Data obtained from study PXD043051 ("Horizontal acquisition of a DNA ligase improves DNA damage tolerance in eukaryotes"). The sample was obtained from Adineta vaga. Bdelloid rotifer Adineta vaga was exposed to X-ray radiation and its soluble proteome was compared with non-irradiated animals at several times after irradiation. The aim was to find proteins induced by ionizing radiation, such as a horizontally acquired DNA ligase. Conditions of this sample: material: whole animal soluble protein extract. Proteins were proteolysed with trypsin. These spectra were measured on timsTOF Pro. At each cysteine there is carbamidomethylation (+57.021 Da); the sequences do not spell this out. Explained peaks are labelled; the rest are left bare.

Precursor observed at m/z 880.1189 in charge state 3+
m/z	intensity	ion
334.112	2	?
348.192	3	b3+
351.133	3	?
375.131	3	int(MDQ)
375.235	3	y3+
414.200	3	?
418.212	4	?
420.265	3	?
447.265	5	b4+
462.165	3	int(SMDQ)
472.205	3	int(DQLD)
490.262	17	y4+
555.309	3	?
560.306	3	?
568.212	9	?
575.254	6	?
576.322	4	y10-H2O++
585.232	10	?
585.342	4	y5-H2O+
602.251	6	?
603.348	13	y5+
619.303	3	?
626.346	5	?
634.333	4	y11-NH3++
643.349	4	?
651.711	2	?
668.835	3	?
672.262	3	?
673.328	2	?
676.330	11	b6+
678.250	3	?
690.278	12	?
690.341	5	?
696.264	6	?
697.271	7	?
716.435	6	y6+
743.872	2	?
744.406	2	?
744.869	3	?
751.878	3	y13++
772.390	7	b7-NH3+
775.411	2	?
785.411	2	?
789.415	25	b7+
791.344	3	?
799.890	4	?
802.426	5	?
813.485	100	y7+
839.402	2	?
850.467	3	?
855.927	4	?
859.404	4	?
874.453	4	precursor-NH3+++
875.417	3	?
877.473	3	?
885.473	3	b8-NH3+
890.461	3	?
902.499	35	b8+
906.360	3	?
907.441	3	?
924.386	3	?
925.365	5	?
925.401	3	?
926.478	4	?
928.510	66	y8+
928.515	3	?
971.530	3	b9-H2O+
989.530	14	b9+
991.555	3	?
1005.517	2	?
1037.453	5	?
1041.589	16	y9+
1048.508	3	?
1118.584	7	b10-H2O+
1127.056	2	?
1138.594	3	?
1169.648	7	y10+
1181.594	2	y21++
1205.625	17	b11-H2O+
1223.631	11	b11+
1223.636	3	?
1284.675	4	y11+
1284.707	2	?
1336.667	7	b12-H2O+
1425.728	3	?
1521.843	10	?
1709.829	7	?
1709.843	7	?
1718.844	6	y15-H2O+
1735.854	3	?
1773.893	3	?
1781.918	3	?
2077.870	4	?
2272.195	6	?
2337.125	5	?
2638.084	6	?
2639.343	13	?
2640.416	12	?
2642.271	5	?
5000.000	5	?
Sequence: YLAVNDIISFSMDQLDPLLDSLR
Assignment confidence: possible
Lower-ranked matches: YLAVNDIISFSMDQLDPLLDSIR (possible)
The I/L forms fit the peaks equally well.
Observed mass: 2637.335 Da